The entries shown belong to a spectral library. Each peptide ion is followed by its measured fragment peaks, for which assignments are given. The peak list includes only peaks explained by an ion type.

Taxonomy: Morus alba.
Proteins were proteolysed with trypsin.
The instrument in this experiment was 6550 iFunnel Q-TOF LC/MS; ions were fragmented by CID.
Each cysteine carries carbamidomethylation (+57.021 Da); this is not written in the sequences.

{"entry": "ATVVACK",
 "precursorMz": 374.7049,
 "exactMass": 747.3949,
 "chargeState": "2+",
 "mz": [72.0803, 84.0792, 133.0417, 145.0962, 155.0787, 173.0903, 254.1486, 288.6646, 307.1424, 339.1797, 365.6969, 378.1794, 477.2474, 576.3149, 677.3684],
 "intensity": [48, 13, 14, 91, 12, 83, 38, 9, 15, 25, 34, 26, 64, 100, 12],
 "ion": ["imm. V", "imm. K-NH3", "imm. C(cam)", "a2", "b2-H2O", "b2", "b3-H2O", "y5++", "y2", "y6++", "prec-H2O++", "y3", "y4", "y5", "y6"]}
Est. probability: 0.95

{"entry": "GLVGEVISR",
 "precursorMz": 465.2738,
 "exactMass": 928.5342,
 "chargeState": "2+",
 "mz": [72.0798, 86.0957, 129.1003, 143.1176, 157.0961, 171.1115, 175.1192, 262.1487, 270.1807, 286.1396, 327.2039, 357.2177, 371.2127, 375.2307, 380.2208, 399.2246, 456.2463, 474.3032, 585.3281, 603.3444, 642.3544, 660.3691, 668.3853, 759.4349],
 "intensity": [82, 20, 4, 100, 19, 70, 12, 16, 39, 8, 6, 9, 9, 17, 49, 9, 12, 22, 4, 12, 4, 82, 7, 38],
 "ion": ["imm. V", "imm. L/I", "internal VG-CO", "a2", "internal VG", "b2", "y1", "y2", "b3", "internal VGE", "b4", "y3-H2O", "y7-H2O++", "y3", "y7++", "internal LVGE", "b5", "y4", "y5-H2O", "y5", "y6-H2O", "y6", "b7", "y7"]}
Est. probability: 0.99

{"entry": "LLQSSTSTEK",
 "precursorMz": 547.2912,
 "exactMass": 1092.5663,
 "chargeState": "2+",
 "mz": [60.0432, 86.0951, 101.0715, 199.1814, 227.1721, 276.1588, 355.2277, 377.2032, 425.1974, 434.2029, 464.2330, 490.7494, 739.3496, 850.3740, 867.4017, 929.4599, 980.4719],
 "intensity": [10, 49, 46, 100, 48, 4, 7, 4, 49, 23, 8, 20, 62, 6, 47, 7, 8],
 "ion": ["imm. S", "imm. L/I", "imm. Q", "a2", "b2", "y2", "b3", "y3", "y8-H2O++", "y8++", "y4", "y9++", "y7", "y8-NH3", "y8", "b9-H2O", "y9"]}
Est. probability: 0.99